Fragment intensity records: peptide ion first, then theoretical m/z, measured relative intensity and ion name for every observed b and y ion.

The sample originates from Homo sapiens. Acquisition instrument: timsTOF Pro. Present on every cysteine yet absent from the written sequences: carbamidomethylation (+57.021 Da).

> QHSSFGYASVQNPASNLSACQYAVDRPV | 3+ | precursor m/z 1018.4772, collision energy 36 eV
486.267	340	y4
585.336	680	y5
587.257	999	b5
656.373	695	y6
819.436	65	y7
878.379	391	b8
894.919	528	b17²⁺
995.476	420	y18²⁺
1064.480	319	b10
1265.594	87	y11
1306.581	138	b12

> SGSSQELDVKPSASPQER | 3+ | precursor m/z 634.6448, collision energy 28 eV
232.093	657	b3
265.140	618	y4²⁺
319.125	767	b4
436.217	878	y8²⁺
447.183	353	b5
500.265	844	y9²⁺
529.273	359	y4
549.799	778	y10²⁺
576.226	127	b6
607.312	712	y11²⁺
608.296	999	b12²⁺
616.305	453	y5
663.854	635	y12²⁺
687.331	364	b14²⁺
687.342	441	y6
689.310	309	b7
728.376	546	y13²⁺
774.374	215	y7
792.405	994	y14²⁺
804.337	127	b8
835.921	795	y15²⁺
871.427	596	y8
879.437	536	y16²⁺
903.405	486	b9
907.948	364	y17²⁺

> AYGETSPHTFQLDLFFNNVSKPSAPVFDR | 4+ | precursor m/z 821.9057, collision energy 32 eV
235.108	441	b2
292.129	999	b3
317.171	867	y5²⁺
421.172	272	b4
609.251	345	b6
610.273	903	b11²⁺
633.336	73	y5
666.815	154	b12²⁺
715.873	800	y13²⁺
724.328	845	b13²⁺
789.407	132	y14²⁺
843.363	470	b8
862.941	617	y15²⁺
888.457	389	y8
919.483	360	y16²⁺
1033.539	551	y18²⁺
1097.568	485	y19²⁺
1103.584	389	y10
1219.538	367	b11
1221.626	360	y21²⁺
1326.640	514	b24²⁺

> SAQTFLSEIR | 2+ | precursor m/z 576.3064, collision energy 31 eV
287.135	205	b3
288.203	260	y2
388.183	202	b4
417.246	289	y3
504.278	401	y4
535.251	182	b5
617.362	999	y5
648.335	127	b6
764.430	803	y6
865.478	393	y7
977.494	199	b9
993.536	208	y8